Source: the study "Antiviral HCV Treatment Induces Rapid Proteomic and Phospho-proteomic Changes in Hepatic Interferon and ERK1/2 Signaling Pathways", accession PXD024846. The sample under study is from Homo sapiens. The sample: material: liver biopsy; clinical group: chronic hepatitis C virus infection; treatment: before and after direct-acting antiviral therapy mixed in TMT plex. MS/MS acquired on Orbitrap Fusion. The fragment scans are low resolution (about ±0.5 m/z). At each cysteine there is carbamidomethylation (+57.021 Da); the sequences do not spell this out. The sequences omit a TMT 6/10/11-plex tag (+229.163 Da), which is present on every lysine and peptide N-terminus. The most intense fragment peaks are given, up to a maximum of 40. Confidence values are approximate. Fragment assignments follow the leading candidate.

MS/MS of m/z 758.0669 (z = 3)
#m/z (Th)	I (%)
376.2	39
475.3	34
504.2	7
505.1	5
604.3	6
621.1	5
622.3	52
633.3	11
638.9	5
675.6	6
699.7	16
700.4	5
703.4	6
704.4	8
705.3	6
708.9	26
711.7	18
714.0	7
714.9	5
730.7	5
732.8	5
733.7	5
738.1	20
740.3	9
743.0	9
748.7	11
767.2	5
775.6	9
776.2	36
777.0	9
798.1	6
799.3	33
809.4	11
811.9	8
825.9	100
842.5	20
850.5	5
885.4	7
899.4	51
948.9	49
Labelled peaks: y1 +K 376.2, y2 +V 475.3, y3 +F 622.3, y9^2+ 675.6, b5 809.4, b10^2+ 711.7, b11^2+ +E 776.2, b12^2+ +V 825.9, b13^2+ +F 899.4, b14^2+ +V 948.9, y3-H2O 604.3, y4-NH3 704.4
Candidate sequences:
  S[+79.9663]LEGLNQELEEVFVK [99%]
PTMs: phosphorylation on S1
Formula: C93[13C]8H165N20[15N]2O34P
Intensity explained: 60%
Cleavages seen: 7 of 14
From protein: Protein FAM117A (FAM117A, Q9C073)
Residues: 213-227
Species: Homo sapiens
Precursor neutral mass: 2271.179 Da